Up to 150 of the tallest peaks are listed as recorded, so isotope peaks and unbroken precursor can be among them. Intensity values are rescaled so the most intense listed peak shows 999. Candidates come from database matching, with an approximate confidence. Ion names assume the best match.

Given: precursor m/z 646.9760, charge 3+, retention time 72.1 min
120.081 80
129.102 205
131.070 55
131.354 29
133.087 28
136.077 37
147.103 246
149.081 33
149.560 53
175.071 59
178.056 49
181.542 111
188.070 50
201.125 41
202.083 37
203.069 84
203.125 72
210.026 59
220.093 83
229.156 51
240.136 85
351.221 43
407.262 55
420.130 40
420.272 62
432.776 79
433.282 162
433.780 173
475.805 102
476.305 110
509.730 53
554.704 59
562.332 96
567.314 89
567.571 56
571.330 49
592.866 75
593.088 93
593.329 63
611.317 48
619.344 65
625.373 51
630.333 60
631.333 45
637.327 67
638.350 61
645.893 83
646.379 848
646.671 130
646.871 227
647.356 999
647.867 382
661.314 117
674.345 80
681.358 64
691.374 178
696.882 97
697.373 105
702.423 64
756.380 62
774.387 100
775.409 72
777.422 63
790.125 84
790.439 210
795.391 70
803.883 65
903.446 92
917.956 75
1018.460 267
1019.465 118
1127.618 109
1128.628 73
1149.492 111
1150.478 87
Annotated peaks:
y2 +NS 220.09
y5 +KTI 562.33
y6 +E 691.37
y7 +V 790.44
b2 +DS 203.07
b4 +GC(cam) 420.13
b6 +KL 661.31
b7 +L 774.39
b8 +E 903.45
b9 +D 1018.46
b9 2+ 509.73
b10 +M 1149.49
b14 2+ 803.88
y2-H2O 202.08
y6-NH3 674.35
b7-H2O 756.38
a2 175.07
b9 M+1 1019.47
Top candidate: DSGC(cam)KLLEDMVEKTINS, 90%
Modified residues: carbamidomethylation on C4 | Formula: C79H135N21O31S2 | Calculated monoisotopic mass: 1937.9074 Da | Error: -0.6 ppm | Explained intensity: 22% | Bonds covered: 11 of 16 | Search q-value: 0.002 | From protein: Mammaglobin-B (SCGB2A1, O75556) | Observed mass: 1937.906 Da | Residues whose order the peaks leave open: D1-S2, G3-C4, K5-L6, K13-T14, N16-S17

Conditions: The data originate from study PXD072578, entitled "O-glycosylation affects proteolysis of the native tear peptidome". Sample origin: Homo sapiens. The sample: material: tear fluid; extract: endogenous peptides (10 kDa filtrate). The peptides under study were measured in the absence of a protease digestion step. Instrument = Orbitrap Eclipse; fragmentation = HCD.